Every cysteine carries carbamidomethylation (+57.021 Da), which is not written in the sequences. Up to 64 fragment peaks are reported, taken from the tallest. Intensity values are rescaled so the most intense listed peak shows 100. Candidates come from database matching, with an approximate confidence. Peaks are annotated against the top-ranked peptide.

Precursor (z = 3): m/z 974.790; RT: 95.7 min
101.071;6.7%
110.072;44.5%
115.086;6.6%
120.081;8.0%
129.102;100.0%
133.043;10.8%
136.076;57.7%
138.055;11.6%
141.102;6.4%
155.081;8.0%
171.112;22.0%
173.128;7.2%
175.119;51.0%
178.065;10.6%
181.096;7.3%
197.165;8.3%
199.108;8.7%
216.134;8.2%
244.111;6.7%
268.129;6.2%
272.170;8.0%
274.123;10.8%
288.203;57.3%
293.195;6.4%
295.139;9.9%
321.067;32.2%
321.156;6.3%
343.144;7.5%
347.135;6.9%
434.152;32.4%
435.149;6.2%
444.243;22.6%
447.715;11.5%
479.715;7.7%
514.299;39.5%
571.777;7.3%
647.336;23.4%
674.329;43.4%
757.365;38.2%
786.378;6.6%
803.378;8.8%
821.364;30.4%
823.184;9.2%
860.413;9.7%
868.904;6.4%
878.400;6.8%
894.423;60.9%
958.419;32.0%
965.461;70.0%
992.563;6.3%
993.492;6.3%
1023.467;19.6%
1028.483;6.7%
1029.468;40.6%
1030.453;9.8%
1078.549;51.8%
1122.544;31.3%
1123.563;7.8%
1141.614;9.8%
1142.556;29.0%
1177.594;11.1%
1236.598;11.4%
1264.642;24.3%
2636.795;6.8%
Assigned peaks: 175.119 y1 +R; 288.203 y2 +I; 514.299 y4 +PE; 674.329 y5 +C; 821.364 y6 +M[Oxidation]; 958.419 y7 +H; 479.715 y7^2+; 1029.468 y8 +A; 1142.556 y9 +I; 571.777 y9^2+; 860.413 b8; 1023.467 b9 +Y; 1122.544 b10 +V; 1236.598 b12 +GG; 757.365 y6-64; 894.423 y7-64; 447.715 y7-64^2+; 965.461 y8-64; 1078.549 y9-64; 1264.642 y11-64; 155.081 int(GP); 171.112 int(IG); 181.096 int(PT-18); 199.108 int(PT); 274.123 int(IC); 321.067 int(CC); 434.152 int(ICC); 110.072 imm H; 133.043 imm C(cam); 136.076 imm Y
Candidate: KICCIGAGYVGGPTCSVIAHM[Oxidation]CPEIR (99%)
PTMs: oxidation on M21; Elemental formula: C122H200N36O37S5; Calculated mass: 2921.3479 Da; Matched intensity: 70%; Cleavages seen: 12 of 25; Neutral mass: 2921.348 Da; Stretches of unproven order: K1-G8, P13-V17, P23-E24

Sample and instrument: The sample material stems from Homo sapiens. Experimental condition: material: primary fibroblasts; treatment: interleukin 1-beta; extract: cytoplasmic fraction; method: Q Exactive, data-dependent, label-free. Proteolysis: trypsin. Fragmentation | HCD.